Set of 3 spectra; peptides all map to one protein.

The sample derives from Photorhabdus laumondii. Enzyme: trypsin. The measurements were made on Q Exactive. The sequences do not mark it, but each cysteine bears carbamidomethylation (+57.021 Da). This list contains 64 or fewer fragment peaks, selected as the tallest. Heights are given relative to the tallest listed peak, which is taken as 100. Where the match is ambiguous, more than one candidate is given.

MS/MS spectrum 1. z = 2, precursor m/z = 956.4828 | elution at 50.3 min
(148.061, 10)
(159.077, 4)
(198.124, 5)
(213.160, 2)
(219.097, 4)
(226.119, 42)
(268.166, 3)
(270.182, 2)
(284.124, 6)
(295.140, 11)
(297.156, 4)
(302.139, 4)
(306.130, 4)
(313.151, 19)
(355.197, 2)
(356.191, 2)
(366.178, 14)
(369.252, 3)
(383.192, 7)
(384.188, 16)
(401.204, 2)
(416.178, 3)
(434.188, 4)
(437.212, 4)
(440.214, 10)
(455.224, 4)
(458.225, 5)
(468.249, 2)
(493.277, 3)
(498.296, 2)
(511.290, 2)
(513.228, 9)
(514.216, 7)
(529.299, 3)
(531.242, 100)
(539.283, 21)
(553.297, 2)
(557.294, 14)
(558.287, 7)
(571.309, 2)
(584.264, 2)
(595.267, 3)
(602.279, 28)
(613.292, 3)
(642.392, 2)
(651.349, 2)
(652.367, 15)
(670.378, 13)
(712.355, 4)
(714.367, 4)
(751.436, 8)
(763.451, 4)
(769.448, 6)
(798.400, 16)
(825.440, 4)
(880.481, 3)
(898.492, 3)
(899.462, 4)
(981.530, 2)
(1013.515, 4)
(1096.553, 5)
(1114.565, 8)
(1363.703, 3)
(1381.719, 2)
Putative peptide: EATVGVIVEDTPVAPQSAE
Assignment confidence: very strong
Assigned peaks: y1 148.061; y2 219.097; y3 306.130; y4 434.188; y5 531.242; y6 602.279; y8 798.400; b4 401.204; b5 458.225; b6 557.294; b7 670.378; b8 769.448; b9 898.492; b10 1013.515; b11 1114.565; b14 1381.719; y4-H2O 416.178; y5-H2O 513.228; y5-NH3 514.216; y6-H2O 584.264; b3-H2O 284.124; b4-H2O 383.192; b5-H2O 440.214; b6-H2O 539.283; b7-H2O 652.367; b8-H2O 751.436; b9-H2O 880.481; b11-H2O 1096.553; b14-H2O 1363.703; a6 529.299; a7 642.392; internal-SA 159.077; internal-PQ-CO 198.124; internal-VI 213.160; internal-PQ 226.119; internal-PVA 268.166; internal-GVI 270.182; internal-PQS-H2O 295.140; internal-APQ 297.156; internal-PQS 313.151; internal-VGVI 369.252; internal-APQS 384.188; internal-PVAPQ 493.277

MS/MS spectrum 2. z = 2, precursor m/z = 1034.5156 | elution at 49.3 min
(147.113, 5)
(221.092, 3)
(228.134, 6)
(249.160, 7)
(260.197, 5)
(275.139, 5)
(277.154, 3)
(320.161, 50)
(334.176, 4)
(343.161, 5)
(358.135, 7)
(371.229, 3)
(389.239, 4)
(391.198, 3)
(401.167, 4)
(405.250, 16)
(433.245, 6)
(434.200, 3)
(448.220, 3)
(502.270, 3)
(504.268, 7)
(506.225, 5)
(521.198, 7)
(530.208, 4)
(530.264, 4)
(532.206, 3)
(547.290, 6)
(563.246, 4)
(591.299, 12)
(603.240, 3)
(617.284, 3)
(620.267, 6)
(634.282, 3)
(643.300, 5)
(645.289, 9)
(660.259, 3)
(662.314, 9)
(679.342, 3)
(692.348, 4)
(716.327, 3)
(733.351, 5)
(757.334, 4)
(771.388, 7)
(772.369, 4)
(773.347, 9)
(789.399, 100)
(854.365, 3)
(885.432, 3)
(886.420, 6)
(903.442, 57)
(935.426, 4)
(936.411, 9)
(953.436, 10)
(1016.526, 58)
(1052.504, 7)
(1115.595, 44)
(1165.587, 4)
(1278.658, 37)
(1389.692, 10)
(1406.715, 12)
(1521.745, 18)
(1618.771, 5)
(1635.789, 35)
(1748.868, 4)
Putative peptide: VGYINDQYVLNPTSDELK
Assignment confidence: very strong
Assigned peaks: y1 147.113; y2 260.197; y3 389.239; y4 504.268; y5 591.299; y6 692.348; y7 789.399; y8 903.442; y9 1016.526; y10 1115.595; y11 1278.658; y12 1406.715; y13 1521.745; y14 1635.789; y15 1748.868; b3 320.161; b4 433.245; b5 547.290; b6 662.314; b8 953.436; b9 1052.504; b10 1165.587; y3-H2O 371.229; y7-H2O 771.388; y8-H2O 885.432; y8-NH3 886.420; y12-NH3 1389.692; y14-NH3 1618.771; b5-NH3 530.264; b6-NH3 645.289; b7-H2O 772.369; b7-NH3 773.347; b8-H2O 935.426; b8-NH3 936.411; a4 405.250; internal-GY 221.092; internal-IN 228.134; internal-YI-CO 249.160; internal-YI 277.154; internal-GYI 334.176; internal-IND 343.161; internal-NDQ 358.135; internal-YIN 391.198; internal-PTSD 401.167; internal-GYIN 448.220; internal-YIND 506.225; internal-NDQY 521.198; internal-PTSDE 530.208; internal-PTSDEL 643.300

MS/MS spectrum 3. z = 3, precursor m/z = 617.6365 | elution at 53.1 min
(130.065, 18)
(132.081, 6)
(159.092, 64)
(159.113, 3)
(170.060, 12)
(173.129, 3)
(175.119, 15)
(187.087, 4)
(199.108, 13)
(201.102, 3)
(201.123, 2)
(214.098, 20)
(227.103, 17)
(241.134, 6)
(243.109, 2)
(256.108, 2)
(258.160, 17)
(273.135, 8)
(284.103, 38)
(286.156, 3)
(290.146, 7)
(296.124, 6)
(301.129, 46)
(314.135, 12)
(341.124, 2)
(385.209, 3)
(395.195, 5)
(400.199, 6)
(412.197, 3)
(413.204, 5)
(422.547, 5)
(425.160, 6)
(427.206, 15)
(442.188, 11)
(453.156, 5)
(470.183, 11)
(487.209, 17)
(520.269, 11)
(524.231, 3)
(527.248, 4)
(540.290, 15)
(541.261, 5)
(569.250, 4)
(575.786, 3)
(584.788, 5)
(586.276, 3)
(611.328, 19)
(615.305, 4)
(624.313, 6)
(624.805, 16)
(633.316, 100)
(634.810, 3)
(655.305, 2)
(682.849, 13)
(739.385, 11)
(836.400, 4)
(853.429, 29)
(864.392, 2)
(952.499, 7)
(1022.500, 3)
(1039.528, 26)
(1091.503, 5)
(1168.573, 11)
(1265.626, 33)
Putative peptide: WNWVPESVNQALHDR
Assignment confidence: very strong
Assigned peaks: y1 175.119; y2 290.146; y3 427.206; y4 540.290; y5 611.328; y6 739.385; y7 853.429; y8 952.499; y9 1039.528; y9²⁺ 520.269; y10 1168.573; y10²⁺ 584.788; y11 1265.626; y11²⁺ 633.316; y12²⁺ 682.849; b2 301.129; b3 487.209; b4 586.276; y7-NH3 836.400; y9-NH3 1022.500; y10-H2O²⁺ 575.786; y11-H2O²⁺ 624.313; y11-NH3²⁺ 624.805; b2-NH3 284.103; b3-NH3 470.183; b4-NH3 569.250; a2 273.135; internal-PE-CO 199.108; internal-PE 227.103; internal-NQ 243.109; internal-WV-CO 258.160; internal-WV 286.156; internal-PES-H2O 296.124; internal-PES 314.135; internal-NWV 400.199; internal-VPES 413.204; internal-PESVN 527.248; internal-PESVNQ 655.305; immonium W 159.092

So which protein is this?
Polyribonucleotide nucleotidyltransferase (pnp, Q7MYZ0).

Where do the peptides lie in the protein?
VGYINDQYVLNPTSDELK (154-171), WNWVPESVNQALHDR (231-245), EATVGVIVEDTPVAPQSAE (691-709).

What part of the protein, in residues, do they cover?
Of the 709 residues in the protein, the peptides cover 52, or 7%.